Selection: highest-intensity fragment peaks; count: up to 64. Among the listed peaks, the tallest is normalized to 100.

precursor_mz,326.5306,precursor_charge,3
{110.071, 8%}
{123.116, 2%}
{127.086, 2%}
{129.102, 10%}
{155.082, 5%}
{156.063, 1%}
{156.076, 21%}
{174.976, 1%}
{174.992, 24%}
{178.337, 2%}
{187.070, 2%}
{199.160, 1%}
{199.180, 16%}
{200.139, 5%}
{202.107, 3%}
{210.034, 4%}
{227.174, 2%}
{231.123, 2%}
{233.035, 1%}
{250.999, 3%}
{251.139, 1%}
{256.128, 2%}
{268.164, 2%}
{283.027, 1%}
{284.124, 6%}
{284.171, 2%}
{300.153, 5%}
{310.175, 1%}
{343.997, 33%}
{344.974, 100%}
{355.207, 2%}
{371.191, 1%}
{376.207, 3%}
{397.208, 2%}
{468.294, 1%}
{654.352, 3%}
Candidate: LLPGELAKH - 98%
Matched intensity: 26%
Cleavages seen: 6 of 8
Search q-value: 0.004
Neutral mass: 976.570 Da
Cleavage: one end was not made by the enzyme
Order taken from the database: G4-E5
Peak annotations: 110.071 (Imm-H); 156.076 (y1); 199.180 (a2); 227.174 (b2); 251.139 (y7^3); 268.164 (int. LPG); 284.124 (int. PGE); 284.171 (y2); 300.153 (int. GEL); 355.207 (y3); 371.191 (int. GELA); 376.207 (y7^2); 397.208 (int. LPGE); 468.294 (y4); 654.352 (y6)

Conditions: The origin of the sample is Homo sapiens. Conditions of this sample: material: sperm; extract: acid-extracted protamines, gel bands of protamine 1 and 2. Enzyme: chymotrypsin. Instrument | Orbitrap Fusion Lumos.